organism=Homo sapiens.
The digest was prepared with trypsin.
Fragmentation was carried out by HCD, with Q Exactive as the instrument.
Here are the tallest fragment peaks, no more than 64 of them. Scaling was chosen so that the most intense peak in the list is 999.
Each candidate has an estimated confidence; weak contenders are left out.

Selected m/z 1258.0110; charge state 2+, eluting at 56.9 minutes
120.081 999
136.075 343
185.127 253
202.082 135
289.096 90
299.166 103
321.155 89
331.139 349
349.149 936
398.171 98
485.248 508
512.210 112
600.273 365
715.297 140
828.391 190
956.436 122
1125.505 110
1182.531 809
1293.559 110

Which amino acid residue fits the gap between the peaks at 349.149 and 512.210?
The two peaks differ by 163.061; this matches tyrosine (Y), residue mass 163.063.

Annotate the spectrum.
185.127: y1
299.166: y2
485.248: y3
600.273: y4
715.297: y5
828.391: y6
956.436: y7
1182.531: y9
202.082: b2
349.149: b3
512.210: b4
1293.559: y10-H2O
331.139: b3-H2O
321.155: a3
289.096: int C(cam)Q
398.171: int SFY
120.081: imm. F
136.075: imm. Y

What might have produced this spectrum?
NSFYMGTC(cam)QDEPEQLDDWNR(+10), 99%

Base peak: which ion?
m/z: 120.081 | Ion: imm. F | Description: the immonium ion of phenylalanine

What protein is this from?
Nuclear mitotic apparatus protein 1 (NUMA1, Q14980), residues 1900 to 1919.

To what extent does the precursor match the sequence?
Referenced to the computed m/z of 1258.0119, the error is -0.7 ppm.